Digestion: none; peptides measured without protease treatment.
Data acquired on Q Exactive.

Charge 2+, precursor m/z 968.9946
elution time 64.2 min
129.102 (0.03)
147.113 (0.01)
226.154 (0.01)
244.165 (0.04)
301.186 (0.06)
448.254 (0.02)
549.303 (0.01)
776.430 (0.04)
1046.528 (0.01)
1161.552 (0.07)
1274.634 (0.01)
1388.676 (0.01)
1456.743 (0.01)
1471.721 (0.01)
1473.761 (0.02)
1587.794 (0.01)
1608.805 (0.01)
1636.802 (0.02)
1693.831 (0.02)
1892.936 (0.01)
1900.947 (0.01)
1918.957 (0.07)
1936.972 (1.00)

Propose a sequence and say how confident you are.
YSVNPTRVEDLNTFGPK - 99%

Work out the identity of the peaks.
{"129.10": "y1-H2O", "147.11": "y1", "226.15": "y2-H2O", "244.17": "y2", "301.19": "y3", "448.25": "y4", "549.30": "y5", "776.43": "y7", "1046.53": "b9", "1161.55": "b10", "1274.63": "b11", "1388.68": "b12", "1456.74": "y13-NH3", "1471.72": "b13-H2O", "1473.76": "y13", "1608.81": "a14", "1636.80": "b14", "1936.97": "p"}